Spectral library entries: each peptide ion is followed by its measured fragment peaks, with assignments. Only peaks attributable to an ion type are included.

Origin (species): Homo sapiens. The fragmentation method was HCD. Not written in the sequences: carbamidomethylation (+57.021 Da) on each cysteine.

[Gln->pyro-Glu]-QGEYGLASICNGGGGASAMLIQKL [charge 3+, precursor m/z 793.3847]
173.1284	6	int. SI-CO
201.1235	7	int. SI
242.1480	11	int. IQ
257.1603	8	int. QK
260.1965	30	y2+
298.1029	9	b3+
370.2449	13	y3-H2O+
371.2288	13	y3-NH3+
388.2547	16	y3+
403.1988	6	int. SAML
433.1707	12	a4+
443.1541	8	b4-H2O+
461.1657	22	b4+
490.1897	8	a5+
500.1766	8	b5-H2O+
501.3390	15	y4+
518.1876	100	b5+
564.3146	17	y12-H2O++
603.2730	10	a6+
614.4253	11	y5+
631.2704	33	b6+
685.2806	40	b7-NH3+
702.3081	14	b7+
745.4672	9	y6+
903.5396	15	y8+
1145.6255	12	y12+
1202.6559	11	y13+
1316.6975	9	y14+
Chance of being right: 99%

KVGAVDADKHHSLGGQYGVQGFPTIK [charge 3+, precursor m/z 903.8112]
129.1034	94	y1-H2O+
147.1139	18	y1+
228.1721	12	b2+
260.1988	23	y2+
315.1683	31	int. ADK
427.3062	11	a5+
440.2906	14	y4-H2O+
455.3016	16	b5+
458.3005	100	y4+
570.3298	23	b6+
579.8088	34	b11++
623.3252	26	b12++
662.3922	27	y6+
679.8679	30	b13++
708.3820	14	b14++
736.8843	10	b15++
756.3940	44	b8+
773.4312	10	y7-NH3+
790.4528	20	y7+
800.9175	22	b16++
828.0938	25	y24+++
844.9467	31	y16++
861.1167	20	y25+++
882.4517	23	b17++
884.4909	14	b9+
897.8139	35	prec-H2O+++
898.1445	82	prec-NH3+++
913.4857	18	y17++
946.5415	35	y9+
960.4955	19	b19++
977.5269	32	y18++
1003.5385	26	b10-H2O+
1024.5282	16	b20++
1053.0387	16	b21++
1070.5620	21	y20++
1109.6073	23	y10+
1126.5724	49	b22++
1177.6090	21	y22++
1241.6455	53	y24++
1282.6680	13	y25-NH3++
1294.6874	15	y12+
1351.7092	42	y13+
1464.7944	17	y14+
1551.8322	27	y15+
Chance of being right: 99%